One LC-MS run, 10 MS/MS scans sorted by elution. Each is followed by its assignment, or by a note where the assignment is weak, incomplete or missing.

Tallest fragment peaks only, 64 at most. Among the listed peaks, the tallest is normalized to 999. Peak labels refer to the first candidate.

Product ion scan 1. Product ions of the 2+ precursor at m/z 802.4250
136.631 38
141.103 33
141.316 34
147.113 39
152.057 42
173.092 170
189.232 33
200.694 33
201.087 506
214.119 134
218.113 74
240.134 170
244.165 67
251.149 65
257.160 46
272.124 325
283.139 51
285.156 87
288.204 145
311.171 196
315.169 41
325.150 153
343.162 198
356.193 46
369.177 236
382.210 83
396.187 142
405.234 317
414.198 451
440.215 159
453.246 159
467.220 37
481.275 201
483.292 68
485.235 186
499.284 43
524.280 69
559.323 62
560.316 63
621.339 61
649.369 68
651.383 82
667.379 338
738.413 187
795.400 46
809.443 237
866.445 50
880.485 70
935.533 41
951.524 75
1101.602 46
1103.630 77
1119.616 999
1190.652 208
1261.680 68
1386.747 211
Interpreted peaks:
m/z 147.113: y1 +K
m/z 244.165: y2 +P
m/z 483.292: y5 +PAA
m/z 667.379: y7 +P[Oxidation]A
m/z 738.413: y8 +A
m/z 809.443: y9 +A
m/z 405.234: y9^2
m/z 880.485: y10 +A
m/z 951.524: y11 +A
m/z 1119.616: y13 +PA
m/z 560.316: y13^2
m/z 1190.652: y14 +A
m/z 1261.680: y15 +A
m/z 201.087: b2 +AE
m/z 272.124: b3 +A
m/z 343.162: b4 +A
m/z 414.198: b5 +A
m/z 485.235: b6 +A
m/z 795.400: b10
m/z 866.445: b11 +A
m/z 1386.747: y17-NH3
m/z 325.150: b4-H2O
m/z 396.187: b5-H2O
m/z 467.220: b6-H2O
m/z 173.092: a2
m/z 315.169: a4
m/z 214.119: int(AAA)
m/z 240.134: int(AAP)
m/z 285.156: int(AAAA)
m/z 311.171: int(AAAP)
m/z 382.210: int(PAAAA)
m/z 453.246: int(PAAAAA)
Peptide call: AEAAAAPAAAAAP[Oxidation]APAAPK
Est. probability: 0.40
Alternative assignments: AEAAAAPAAAAAPAP[Oxidation]AAPK (0.35)
Same sequence; the site is what is uncertain.
Neutral mass: 1602.835 Da

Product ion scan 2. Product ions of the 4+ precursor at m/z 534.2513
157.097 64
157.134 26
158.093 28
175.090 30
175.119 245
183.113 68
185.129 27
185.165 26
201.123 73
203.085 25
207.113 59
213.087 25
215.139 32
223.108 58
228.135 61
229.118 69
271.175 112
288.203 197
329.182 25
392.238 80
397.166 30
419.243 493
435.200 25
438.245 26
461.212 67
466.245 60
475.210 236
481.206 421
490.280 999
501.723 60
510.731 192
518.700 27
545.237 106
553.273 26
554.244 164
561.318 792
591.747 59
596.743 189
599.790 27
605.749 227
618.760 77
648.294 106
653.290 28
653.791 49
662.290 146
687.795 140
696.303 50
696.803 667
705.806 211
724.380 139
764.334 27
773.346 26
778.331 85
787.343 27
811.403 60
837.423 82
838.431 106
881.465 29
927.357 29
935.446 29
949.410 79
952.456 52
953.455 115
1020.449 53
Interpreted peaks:
m/z 175.119: y1 +R
m/z 288.203: y2 +L
m/z 419.243: y3 +M
m/z 490.280: y4 +A
m/z 561.318: y5 +A
m/z 724.380: y6 +Y
m/z 157.097: b2 +GV
m/z 228.135: b3 +A
m/z 329.182: b4 +T
m/z 466.245: b5 +H
m/z 553.273: b6 +S
m/z 949.410: b10
m/z 475.210: b10^2
m/z 1020.449: b11 +A
m/z 510.731: b11^2
m/z 554.244: b12^2 +S
m/z 605.749: b13^2 +C
m/z 662.290: b14^2 +L
m/z 705.806: b15^2 +S
m/z 787.343: b16^2 +Y
m/z 158.093: y1-NH3
m/z 271.175: y2-NH3
m/z 501.723: b11-H2O^2
m/z 545.237: b12-H2O^2
m/z 596.743: b13-H2O^2
m/z 653.290: b14-H2O^2
m/z 696.803: b15-H2O^2
m/z 778.331: b16-H2O^2
m/z 438.245: a5
m/z 175.090: int(AM-CO)
m/z 183.113: int(LS-H2O)
m/z 201.123: int(LS)
m/z 203.085: int(AM)
Peptide call: GVATHSSGN[+0.9840]HASCLSYAAMLR
Est. probability: 0.85
Alternative assignments: none found
Protein match: beta-hydroxyaspartate dehydratase (bhcB, A1B8Z2); Residues: 72-92; Neutral mass: 2132.976 Da

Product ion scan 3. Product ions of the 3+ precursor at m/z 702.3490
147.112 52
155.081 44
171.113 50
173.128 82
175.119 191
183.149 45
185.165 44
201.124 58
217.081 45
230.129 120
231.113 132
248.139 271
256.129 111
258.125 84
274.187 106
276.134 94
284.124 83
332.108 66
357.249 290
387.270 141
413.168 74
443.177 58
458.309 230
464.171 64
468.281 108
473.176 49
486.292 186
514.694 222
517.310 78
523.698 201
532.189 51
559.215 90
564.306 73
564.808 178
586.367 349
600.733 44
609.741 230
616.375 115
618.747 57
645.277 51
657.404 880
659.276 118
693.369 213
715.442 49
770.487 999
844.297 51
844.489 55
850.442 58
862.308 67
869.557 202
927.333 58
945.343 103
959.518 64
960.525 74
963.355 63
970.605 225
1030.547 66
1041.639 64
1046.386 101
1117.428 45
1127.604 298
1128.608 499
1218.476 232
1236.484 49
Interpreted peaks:
m/z 175.119: y1 +R
m/z 274.187: y2 +V
m/z 387.270: y3 +I
m/z 458.309: y4 +A
m/z 586.367: y5 +Q
m/z 657.404: y6 +A
m/z 770.487: y7 +L
m/z 869.557: y8 +V
m/z 970.605: y9 +T
m/z 1041.639: y10 +A
m/z 217.081: b2 +TN[Deamidated]
m/z 332.108: b3 +D
m/z 532.189: b5 +EA
m/z 862.308: b9
m/z 963.355: b10 +T
m/z 1236.484: b13 +TAT
m/z 844.297: b9-H2O
m/z 945.343: b10-H2O
m/z 1046.386: b11-H2O
m/z 1117.428: b12-H2O
m/z 1218.476: b13-H2O
m/z 173.128: int(TV-CO)
m/z 201.124: int(TV)
Peptide call: TN[Deamidated]DEAGDGTTTATVLAQAIVR
Est. probability: 0.98
Alternative assignments: none found
Elemental formula: C86H145N25O36; Share of listed intensity explained: 48%; Protein match: Chaperonin GroEL (groEL1, A1B877); Residues: 81-101; Neutral mass: 2104.025 Da

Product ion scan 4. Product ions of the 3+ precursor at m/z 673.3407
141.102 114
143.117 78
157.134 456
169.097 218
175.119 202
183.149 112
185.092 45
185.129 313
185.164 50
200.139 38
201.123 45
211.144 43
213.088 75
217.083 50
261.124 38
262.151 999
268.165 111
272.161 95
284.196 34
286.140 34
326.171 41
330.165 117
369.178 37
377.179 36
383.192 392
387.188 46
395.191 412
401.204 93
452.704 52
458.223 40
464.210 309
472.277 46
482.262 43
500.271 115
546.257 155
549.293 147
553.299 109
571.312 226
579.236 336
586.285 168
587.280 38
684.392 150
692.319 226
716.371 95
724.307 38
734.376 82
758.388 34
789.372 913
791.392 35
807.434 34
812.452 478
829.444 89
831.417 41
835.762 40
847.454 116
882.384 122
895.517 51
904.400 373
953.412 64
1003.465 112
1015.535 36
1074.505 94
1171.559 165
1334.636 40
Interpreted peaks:
m/z 175.119: y1 +R
m/z 262.151: y2 +S
m/z 377.179: y3 +N[Deamidated]
m/z 464.210: y4 +S
m/z 579.236: y5 +D
m/z 692.319: y6 +L
m/z 789.372: y7 +P
m/z 395.191: y7^2
m/z 904.400: y8 +D
m/z 452.704: y8^2
m/z 1003.465: y9 +V
m/z 1074.505: y10 +A
m/z 1171.559: y11 +P
m/z 586.285: y11^2
m/z 185.129: b2 +AI
m/z 272.161: b3 +S
m/z 401.204: b4 +E
m/z 571.312: b6 +LG
m/z 684.392: b7 +I
m/z 847.454: b8 +Y
m/z 383.192: b4-H2O
m/z 553.299: b6-H2O
m/z 829.444: b8-H2O
m/z 157.134: a2
m/z 141.102: int(PA-CO)
m/z 169.097: int(PA)
m/z 183.149: int(PL-CO)
m/z 185.092: int(DP-CO)
m/z 201.123: int(IS)
m/z 211.144: int(PL)
m/z 213.088: int(DP)
m/z 217.083: int(SE)
m/z 261.124: int(YP)
m/z 268.165: int(PAV)
m/z 284.196: int(LGI)
m/z 286.140: int(AVD)
m/z 326.171: int(DPL)
m/z 330.165: int(ISE)
m/z 387.188: int(SELG)
Peptide call: AISELGIYPAVDPLDSN[Deamidated]SR
Est. probability: 0.99
Alternative assignments: none found
Elemental formula: C88H140N22O32; Share of listed intensity explained: 79%; Protein match: ATP synthase subunit beta (atpD, A1B8P0); Residues: 334-352; Neutral mass: 2017.000 Da

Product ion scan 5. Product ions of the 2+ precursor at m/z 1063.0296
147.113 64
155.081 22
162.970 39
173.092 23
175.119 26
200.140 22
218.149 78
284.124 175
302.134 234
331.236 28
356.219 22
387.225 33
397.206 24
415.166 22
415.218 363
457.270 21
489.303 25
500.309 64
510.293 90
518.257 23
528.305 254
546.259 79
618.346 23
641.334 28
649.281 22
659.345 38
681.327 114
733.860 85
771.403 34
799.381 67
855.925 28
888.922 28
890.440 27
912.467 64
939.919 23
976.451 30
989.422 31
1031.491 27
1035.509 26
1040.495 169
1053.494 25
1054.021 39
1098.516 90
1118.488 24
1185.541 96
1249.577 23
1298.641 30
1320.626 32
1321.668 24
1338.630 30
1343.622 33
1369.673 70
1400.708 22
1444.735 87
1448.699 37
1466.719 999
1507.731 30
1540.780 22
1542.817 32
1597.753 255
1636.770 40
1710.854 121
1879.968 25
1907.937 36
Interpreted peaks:
m/z 147.113: y1 +K
m/z 218.149: y2 +A
m/z 331.236: y3 +L
m/z 489.303: y5 +GT
m/z 618.346: y6 +E
m/z 1098.516: y10
m/z 1185.541: y11 +S
m/z 1298.641: y12 +L
m/z 1369.673: y13 +A
m/z 1466.719: y14 +P
m/z 733.860: y14^2
m/z 1597.753: y15 +M
m/z 799.381: y15^2
m/z 1710.854: y16 +L
m/z 855.925: y16^2
m/z 912.467: y17^2 +I
m/z 173.092: b2 +AT
m/z 302.134: b3 +E
m/z 415.218: b4 +I
m/z 528.305: b5 +L
m/z 659.345: b6 +M
m/z 1507.731: b14
m/z 1636.770: b15 +E
m/z 1907.937: b18 +GTL
m/z 200.140: y2-H2O
m/z 1448.699: y14-H2O
m/z 155.081: b2-H2O
m/z 284.124: b3-H2O
m/z 397.206: b4-H2O
m/z 510.293: b5-H2O
m/z 641.334: b6-H2O
m/z 387.225: a4
m/z 500.309: a5
m/z 1054.021: parent-H2O^2
m/z 356.219: int(EIL)
m/z 457.270: int(TEIL)
Peptide call: ATEILMPALSPTMEEGTLAK plus a sodium ion in place of a proton (+21.982 Da), site not determined
Est. probability: 0.90
Alternative assignments: none found
Protein match: Pyruvate dehydrogenase E1 component subunit beta (Pden_3891, A1B8W3); Residues: 2-21; Neutral mass: 2124.045 Da

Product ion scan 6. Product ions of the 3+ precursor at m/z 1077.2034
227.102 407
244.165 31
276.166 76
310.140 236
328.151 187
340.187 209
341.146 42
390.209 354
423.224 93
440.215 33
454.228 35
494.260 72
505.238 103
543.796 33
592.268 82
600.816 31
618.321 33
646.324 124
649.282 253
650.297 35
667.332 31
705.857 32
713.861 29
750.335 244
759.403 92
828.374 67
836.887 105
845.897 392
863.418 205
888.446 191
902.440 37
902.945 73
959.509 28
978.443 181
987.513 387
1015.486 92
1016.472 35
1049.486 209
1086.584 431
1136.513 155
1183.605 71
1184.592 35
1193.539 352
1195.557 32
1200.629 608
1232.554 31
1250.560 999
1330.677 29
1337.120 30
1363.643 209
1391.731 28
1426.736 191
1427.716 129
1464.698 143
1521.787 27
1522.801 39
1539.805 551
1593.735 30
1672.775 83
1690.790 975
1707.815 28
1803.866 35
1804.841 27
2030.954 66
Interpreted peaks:
m/z 276.166: y2 +TR
m/z 390.209: y3 +N
m/z 505.238: y4 +N[Deamidated]
m/z 592.268: y5 +S
m/z 649.282: y6 +G
m/z 750.335: y7 +T
m/z 863.418: y8 +L
m/z 978.443: y9 +D
m/z 1049.486: y10 +A
m/z 1136.513: y11 +S
m/z 1193.539: y12 +G
m/z 1250.560: y13 +G
m/z 1363.643: y14 +I
m/z 1464.698: y15 +T
m/z 1593.735: y16 +E
m/z 1690.790: y17 +P
m/z 845.897: y17^2
m/z 1803.866: y18 +L
m/z 902.440: y18^2
m/z 1015.486: y20^2 +PE
m/z 646.324: b6
m/z 759.403: b7 +L
m/z 888.446: b8 +E
m/z 987.513: b9 +V
m/z 494.260: b9^2
m/z 1086.584: b10 +V
m/z 543.796: b10^2
m/z 1200.629: b11 +N
m/z 600.816: b11^2
m/z 1426.736: b13 +PE
m/z 713.861: b13^2
m/z 1539.805: b14 +L
m/z 1232.554: y13-H2O
m/z 1672.775: y17-H2O
m/z 836.887: y17-H2O^2
m/z 1183.605: b11-NH3
m/z 1521.787: b14-H2O
m/z 1522.801: b14-NH3
m/z 227.102: int(PE)
m/z 310.140: int(PET-H2O)
m/z 328.151: int(PET)
m/z 340.187: int(PEL)
m/z 341.146: int(NPE)
m/z 440.215: int(VNPE)
m/z 454.228: int(NPEL)
m/z 667.332: int(PELPET)
m/z 902.945: y18^2 iso1
Peptide call: KASEMVLEVVNPELPETIGGSADLTGSN[Deamidated]NTR
Est. probability: 0.95
Alternative assignments: none found
Elemental formula: C135H225N37O52S; Share of listed intensity explained: 93%; Protein match: Transketolase (Pden_1275, A1B1I6); Residues: 362-392; Neutral mass: 3228.588 Da

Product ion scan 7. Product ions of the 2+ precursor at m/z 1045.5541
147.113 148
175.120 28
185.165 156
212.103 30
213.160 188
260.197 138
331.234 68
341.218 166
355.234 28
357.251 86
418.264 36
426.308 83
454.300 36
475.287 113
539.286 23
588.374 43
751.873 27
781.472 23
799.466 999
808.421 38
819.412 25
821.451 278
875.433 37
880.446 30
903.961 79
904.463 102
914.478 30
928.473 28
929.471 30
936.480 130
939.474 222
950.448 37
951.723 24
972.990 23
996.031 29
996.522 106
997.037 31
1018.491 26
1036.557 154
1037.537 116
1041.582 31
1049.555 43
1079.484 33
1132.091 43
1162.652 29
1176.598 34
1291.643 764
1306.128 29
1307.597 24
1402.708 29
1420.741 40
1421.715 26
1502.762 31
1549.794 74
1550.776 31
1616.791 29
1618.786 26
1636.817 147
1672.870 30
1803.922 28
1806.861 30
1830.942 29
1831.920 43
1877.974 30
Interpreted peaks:
m/z 147.113: y1 +K
m/z 260.197: y2 +L
m/z 331.234: y3 +A
m/z 418.264: y4 +S
m/z 475.287: y5 +G
m/z 588.374: y6 +L
m/z 799.466: y8 +PN
m/z 936.480: y9 +D[Cation:Na]
m/z 1049.555: y10 +L
m/z 1162.652: y11 +L
m/z 1420.741: y13 +EE
m/z 1549.794: y14 +E
m/z 1636.817: y15 +S
m/z 875.433: y16^2 +L
m/z 903.961: y17^2 +G
m/z 1877.974: y18 +A
m/z 939.474: y18^2
m/z 996.031: y19^2 +L
m/z 213.160: b2 +VL
m/z 341.218: b4 +AG
m/z 454.300: b5 +L
m/z 928.473: b9
m/z 1291.643: b12 +LLD[Cation:Na]
m/z 1502.762: b14 +PN
m/z 1672.870: b16 +LG
m/z 1830.942: b18 +SA
m/z 781.472: y8-H2O
m/z 1402.708: y13-H2O
m/z 1618.786: y15-H2O
m/z 185.165: a2
m/z 426.308: a5
m/z 1036.557: parent-H2O^2
m/z 212.103: int(PN)
m/z 355.234: int(LAGL)
m/z 904.463: y17^2 iso1
m/z 929.471: b9 iso1
Peptide call: VLAGLSEEELLDPNLGSALK and a sodium ion in place of a proton (+21.982 Da), position not fixed by the fragments
Est. probability: 0.90
Alternative assignments: none found
Protein match: Polyribonucleotide nucleotidyltransferase (pnp, A1B5P9); Residues: 282-301; Neutral mass: 2089.094 Da

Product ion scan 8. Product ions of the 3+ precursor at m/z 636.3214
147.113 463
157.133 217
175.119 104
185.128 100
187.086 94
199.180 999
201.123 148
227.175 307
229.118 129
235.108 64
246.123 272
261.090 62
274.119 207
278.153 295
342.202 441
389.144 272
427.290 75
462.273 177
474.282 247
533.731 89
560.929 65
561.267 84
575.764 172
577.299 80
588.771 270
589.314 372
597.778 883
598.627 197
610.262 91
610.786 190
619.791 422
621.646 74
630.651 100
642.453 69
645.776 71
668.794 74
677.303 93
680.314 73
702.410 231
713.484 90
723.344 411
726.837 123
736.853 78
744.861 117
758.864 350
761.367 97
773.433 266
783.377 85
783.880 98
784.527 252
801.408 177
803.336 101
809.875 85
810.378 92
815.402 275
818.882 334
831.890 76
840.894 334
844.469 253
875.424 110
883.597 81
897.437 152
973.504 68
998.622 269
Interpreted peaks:
m/z 147.113: y1 +K
m/z 278.153: y2 +M
m/z 462.273: y4 +AL
m/z 577.299: y5 +D
m/z 677.303: y12^2
m/z 726.837: y13^2 +V
m/z 783.377: y14^2 +I
m/z 840.894: y15^2 +D
m/z 560.929: y15^3
m/z 897.437: y16^2 +L
m/z 598.627: y16^3
m/z 227.175: b2 +LL
m/z 342.202: b3 +D
m/z 668.794: y12-NH3^2
m/z 831.890: y15-H2O^2
m/z 199.180: a2
m/z 630.651: parent-NH3^3
m/z 561.267: y15^3 iso1
m/z 783.880: y14^2 iso1
Peptide call: LLDIVDPTPQTVDALMK with a calcium ion in place of two protons (+37.947 Da); the site is not settled
Est. probability: 0.90
Alternative assignments: none found
Protein match: Small ribosomal subunit protein uS10 (rpsJ, A1B026); Residues: 73-89; Neutral mass: 1905.942 Da

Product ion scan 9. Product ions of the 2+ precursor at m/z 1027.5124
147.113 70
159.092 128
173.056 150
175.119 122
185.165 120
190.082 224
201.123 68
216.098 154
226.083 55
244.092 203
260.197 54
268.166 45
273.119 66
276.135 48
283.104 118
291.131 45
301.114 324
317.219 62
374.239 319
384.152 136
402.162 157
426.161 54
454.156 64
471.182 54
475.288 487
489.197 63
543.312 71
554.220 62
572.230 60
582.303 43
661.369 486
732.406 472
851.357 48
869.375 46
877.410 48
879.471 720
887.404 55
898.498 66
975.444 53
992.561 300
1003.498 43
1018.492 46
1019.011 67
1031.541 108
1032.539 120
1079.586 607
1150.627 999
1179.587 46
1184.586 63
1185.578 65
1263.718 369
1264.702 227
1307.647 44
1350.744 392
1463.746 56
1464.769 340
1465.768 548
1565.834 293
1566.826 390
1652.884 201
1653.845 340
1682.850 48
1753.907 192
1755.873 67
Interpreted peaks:
m/z 147.113: y1 +K
m/z 260.197: y2 +L
m/z 317.219: y3 +G
m/z 374.239: y4 +G
m/z 475.288: y5 +T
m/z 661.369: y6 +W
m/z 732.406: y7 +A
m/z 879.471: y8 +F
m/z 992.561: y9 +I
m/z 1079.586: y10 +S
m/z 1150.627: y11 +A
m/z 1263.718: y12 +I
m/z 1350.744: y13 +S
m/z 1464.769: y14 +N
m/z 1565.834: y15 +T
m/z 1652.884: y16 +S
m/z 1753.907: y17 +T
m/z 173.056: b2 +GN[Deamidated]
m/z 301.114: b3 +Q
m/z 402.162: b4 +T
m/z 489.197: b5 +S
m/z 975.444: b10
m/z 283.104: b3-H2O
m/z 384.152: b4-H2O
m/z 471.182: b5-H2O
m/z 572.230: b6-H2O
m/z 273.119: a3
m/z 1019.011: parent-NH3^2
m/z 201.123: int(SI)
m/z 216.098: int(TN)
m/z 244.092: int(N[Deamidated]Q)
m/z 159.092: imm(W)
m/z 1465.768: y14 iso1
m/z 1566.826: y15 iso1
Peptide call: GN[Deamidated]QTSTNSIASIFAWTGGLK
Est. probability: 0.98
Alternative assignments: none found
Elemental formula: C90H140N24O31; Share of listed intensity explained: 79%; Protein match: Isocitrate dehydrogenase [NADP] (Pden_2961, A1B6A1); Residues: 320-339; Neutral mass: 2053.010 Da

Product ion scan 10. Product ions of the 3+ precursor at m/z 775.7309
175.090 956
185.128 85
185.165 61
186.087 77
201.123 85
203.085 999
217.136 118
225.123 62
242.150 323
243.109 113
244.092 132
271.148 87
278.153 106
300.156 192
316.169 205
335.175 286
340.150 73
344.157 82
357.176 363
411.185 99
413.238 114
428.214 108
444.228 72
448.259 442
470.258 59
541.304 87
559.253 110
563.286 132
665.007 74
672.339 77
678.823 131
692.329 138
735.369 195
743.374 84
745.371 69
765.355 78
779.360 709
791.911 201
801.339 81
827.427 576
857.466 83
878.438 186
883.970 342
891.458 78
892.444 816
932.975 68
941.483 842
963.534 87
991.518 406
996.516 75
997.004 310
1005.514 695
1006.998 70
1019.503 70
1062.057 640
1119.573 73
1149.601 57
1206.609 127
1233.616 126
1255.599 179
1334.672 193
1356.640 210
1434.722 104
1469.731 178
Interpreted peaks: nothing assigned
Peptide call: unidentified
Neutral mass: 2324.171 Da

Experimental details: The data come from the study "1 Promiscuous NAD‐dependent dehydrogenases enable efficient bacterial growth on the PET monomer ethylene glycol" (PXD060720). Material from Paracoccus denitrificans SD1 was analysed. The study asks which enzymes let Paracoccus denitrificans grow on the PET monomer ethylene glycol. Label-free whole-cell proteomics compared cells grown on ethylene glycol with cells grown on glyoxylate, and also profiled laboratory-evolved strains grown on ethylene glycol. Cell pellets lysed in detergent with heat and sonication, reduced (TCEP), alkylated (iodoacetamide), SP3 cleanup and tryptic digest, C18 desalting; nanoLC C18 reversed-phase, Orbitrap, data-independent acquisition. The proteins underwent trypsin digestion. Instrument and fragmentation method: Orbitrap Exploris 480, HCD.